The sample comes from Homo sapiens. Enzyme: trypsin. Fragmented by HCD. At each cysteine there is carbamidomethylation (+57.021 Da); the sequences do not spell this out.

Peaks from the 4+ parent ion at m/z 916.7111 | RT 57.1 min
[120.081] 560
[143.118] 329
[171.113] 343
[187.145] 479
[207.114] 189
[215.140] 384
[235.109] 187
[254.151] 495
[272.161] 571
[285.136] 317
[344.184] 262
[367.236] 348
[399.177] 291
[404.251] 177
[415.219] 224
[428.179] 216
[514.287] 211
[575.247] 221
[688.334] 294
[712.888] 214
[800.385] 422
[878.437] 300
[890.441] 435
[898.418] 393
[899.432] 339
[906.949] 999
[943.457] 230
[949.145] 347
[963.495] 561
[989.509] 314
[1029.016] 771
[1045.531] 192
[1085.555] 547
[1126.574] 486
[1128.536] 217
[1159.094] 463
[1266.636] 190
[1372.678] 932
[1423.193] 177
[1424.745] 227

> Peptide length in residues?
34 residues in total.

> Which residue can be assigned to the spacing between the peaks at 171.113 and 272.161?
Peak-to-peak difference 101.048; matches threonine (T), residue mass 101.048.

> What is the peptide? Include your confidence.
AVTLEASFTPDSQFIMIGSEDGKIHVWNGESGIK (0.99)

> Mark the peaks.
120.08 -> imm(F); 143.12 -> a(2); 171.11 -> b(2); 187.15 -> int(TL-CO); 207.11 -> int(SF-CO); 215.14 -> int(TL); 235.11 -> int(SF); 254.15 -> b(3)-H2O; 272.16 -> b(3); 344.18 -> int(TLE); 367.24 -> b(4)-H2O; 404.25 -> y(4); 415.22 -> int(TLEA); 428.18 -> int(PDSQ); 514.29 -> b(5); 575.25 -> int(PDSQF); 688.33 -> int(PDSQFI); 712.89 -> y(13)++; 878.44 -> y(16)++; 890.44 -> y(8); 906.95 -> y(17)++; 949.15 -> y(26)+++; 963.50 -> y(18)++; 989.51 -> y(9); 1029.02 -> y(19)++; 1085.56 -> y(20)++; 1126.57 -> y(10); 1159.09 -> y(21)++; 1266.64 -> y(23)++; 1372.68 -> y(25)++; 1423.19 -> y(26)++